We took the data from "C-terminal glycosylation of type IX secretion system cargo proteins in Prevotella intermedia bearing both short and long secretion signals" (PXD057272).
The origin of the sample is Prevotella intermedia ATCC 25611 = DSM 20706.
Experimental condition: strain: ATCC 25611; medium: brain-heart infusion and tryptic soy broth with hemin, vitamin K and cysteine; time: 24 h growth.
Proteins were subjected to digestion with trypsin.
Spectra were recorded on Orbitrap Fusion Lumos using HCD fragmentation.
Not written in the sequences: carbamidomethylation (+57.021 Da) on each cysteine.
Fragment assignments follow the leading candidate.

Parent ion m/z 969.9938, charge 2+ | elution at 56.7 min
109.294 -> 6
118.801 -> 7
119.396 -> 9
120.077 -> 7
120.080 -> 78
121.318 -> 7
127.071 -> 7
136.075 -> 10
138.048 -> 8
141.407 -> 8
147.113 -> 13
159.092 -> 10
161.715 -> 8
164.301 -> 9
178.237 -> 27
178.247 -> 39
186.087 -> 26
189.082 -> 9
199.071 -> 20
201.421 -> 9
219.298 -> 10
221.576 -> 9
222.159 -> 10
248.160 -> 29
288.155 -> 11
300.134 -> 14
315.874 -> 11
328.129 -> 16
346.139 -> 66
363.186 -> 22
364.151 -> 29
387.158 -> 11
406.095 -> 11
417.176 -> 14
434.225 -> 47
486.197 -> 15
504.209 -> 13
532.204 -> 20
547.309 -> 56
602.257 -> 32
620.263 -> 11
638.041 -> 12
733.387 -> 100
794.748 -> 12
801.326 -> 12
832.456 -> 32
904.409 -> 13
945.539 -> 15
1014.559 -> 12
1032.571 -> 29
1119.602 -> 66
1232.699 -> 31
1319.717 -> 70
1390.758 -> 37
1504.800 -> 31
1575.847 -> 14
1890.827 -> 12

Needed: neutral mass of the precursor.
1937.973 Da, found by subtracting 1.00728 from the m/z and multiplying the difference by 2.

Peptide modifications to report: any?
Negative.

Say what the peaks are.
- y1 +K, 147.113
- y2 +T, 248.160
- y3 +D, 363.186
- y4 +A, 434.225
- y5 +L, 547.309
- y6 +W, 733.387
- y7 +V, 832.456
- y8 +L, 945.539
- y9 +S, 1032.571
- y10 +S, 1119.602
- y11 +L, 1232.699
- y12 +S, 1319.717
- y13 +A, 1390.758
- y14 +N, 1504.800
- y15 +A, 1575.847
- b3 +ESF, 364.151
- b6 +ANA, 620.263
- y9-H2O, 1014.559
- b2-H2O, 199.071
- b3-H2O, 346.139
- b4-H2O, 417.176
- b5-NH3, 532.204
- b6-H2O, 602.257
- int(AN), 186.087
- int(SLS), 288.155
- imm F, 120.080
- imm W, 159.092

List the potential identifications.
ESFANASLSSLVWLADTK
Est. probability: 99%

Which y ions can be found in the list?
y1, y2, y3, y4, y5, y6, y7, y8, y9, y10, y11, y12, y13, y14 and y15.

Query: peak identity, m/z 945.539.
The signal at m/z 945.539 corresponds to y8, namely the last 8 residues (LVWLADTK), charge 1+.